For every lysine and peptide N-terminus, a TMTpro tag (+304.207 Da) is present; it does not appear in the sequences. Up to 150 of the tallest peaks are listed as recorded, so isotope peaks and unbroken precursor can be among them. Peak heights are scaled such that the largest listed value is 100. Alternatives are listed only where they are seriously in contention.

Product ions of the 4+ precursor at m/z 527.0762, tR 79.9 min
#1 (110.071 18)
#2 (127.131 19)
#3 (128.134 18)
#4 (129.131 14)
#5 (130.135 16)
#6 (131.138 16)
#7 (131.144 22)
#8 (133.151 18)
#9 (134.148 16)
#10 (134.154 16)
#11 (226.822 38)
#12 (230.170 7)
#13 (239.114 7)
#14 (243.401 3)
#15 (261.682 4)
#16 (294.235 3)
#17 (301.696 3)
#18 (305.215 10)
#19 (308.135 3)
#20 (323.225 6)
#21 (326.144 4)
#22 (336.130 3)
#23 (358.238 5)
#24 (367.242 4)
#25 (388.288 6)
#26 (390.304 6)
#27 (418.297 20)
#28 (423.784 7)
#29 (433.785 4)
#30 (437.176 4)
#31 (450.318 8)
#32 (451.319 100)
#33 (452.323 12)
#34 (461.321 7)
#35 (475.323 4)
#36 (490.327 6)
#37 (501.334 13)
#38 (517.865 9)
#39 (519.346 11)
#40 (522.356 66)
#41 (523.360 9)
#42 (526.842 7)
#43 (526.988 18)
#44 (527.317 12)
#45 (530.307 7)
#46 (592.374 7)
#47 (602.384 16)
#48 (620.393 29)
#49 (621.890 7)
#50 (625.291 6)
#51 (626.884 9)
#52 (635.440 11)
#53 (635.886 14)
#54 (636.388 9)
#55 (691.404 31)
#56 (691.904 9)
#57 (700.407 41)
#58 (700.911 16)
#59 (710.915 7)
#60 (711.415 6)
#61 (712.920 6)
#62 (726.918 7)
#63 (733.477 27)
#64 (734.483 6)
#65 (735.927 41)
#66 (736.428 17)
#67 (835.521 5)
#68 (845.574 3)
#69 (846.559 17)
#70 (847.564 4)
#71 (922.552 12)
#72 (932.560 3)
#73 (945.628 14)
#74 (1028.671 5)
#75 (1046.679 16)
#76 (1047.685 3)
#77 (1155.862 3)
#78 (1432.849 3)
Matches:
1) ITTLLVTHSEALAK (moderate, 65%)
2) ITTILVTHSEALAK (very low, 35%)
The I/L forms fit the peaks equally well.
Observed mass: 2104.276 Da
Peak assignments, taking the likeliest candidate:
mz,ion
451.32,y(1)
522.36,y(2)
735.93,b(11)^2
700.41,b(10)^2
691.40,b(10)-H2O^2
620.39,b(3)
733.48,b(4)
131.14,reporter
418.30,b(1)
127.13,reporter
110.07,Imm-H
128.13,reporter
133.15,reporter
846.56,b(5)
736.43,b(11)^2+i
131.14,reporter
700.91,b(10)^2+i
602.38,b(3)-H2O
134.15,reporter
134.15,reporter
1046.68,b(7)
130.14,reporter
945.63,b(6)
129.13,reporter
635.89,b(9)^2
501.33,b(2)-H2O
922.55,y(6)
452.32,y(1)+i
635.44,y(3)
519.35,b(2)
305.22,intact tag
691.90,b(10)-H2O^2+i
626.88,b(9)-H2O^2
636.39,b(9)^2+i
523.36,y(2)+i
592.37,b(8)^2
726.92,b(11)-H2O^2
239.11,internal-TH
530.31,y(7)^2
390.30,a(1)
734.48,b(4)+i
1028.67,b(7)-H2O
835.52,y(5)
261.68,y(2)^2
847.56,b(5)+i
326.14,internal-THS
1047.69,b(7)+i
308.14,internal-THS-H2O

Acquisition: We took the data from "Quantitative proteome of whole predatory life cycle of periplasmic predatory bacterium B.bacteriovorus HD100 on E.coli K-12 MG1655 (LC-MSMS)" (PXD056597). The sample derives from Bdellovibrio bacteriovorus HD100. Recorded for this sample: strain: HD100 and K-12 MG1655; material: cell pellet; genotype: wild type; medium: Ca/HEPES buffer. Digestion was done with trypsin. The data come from Orbitrap Fusion Lumos.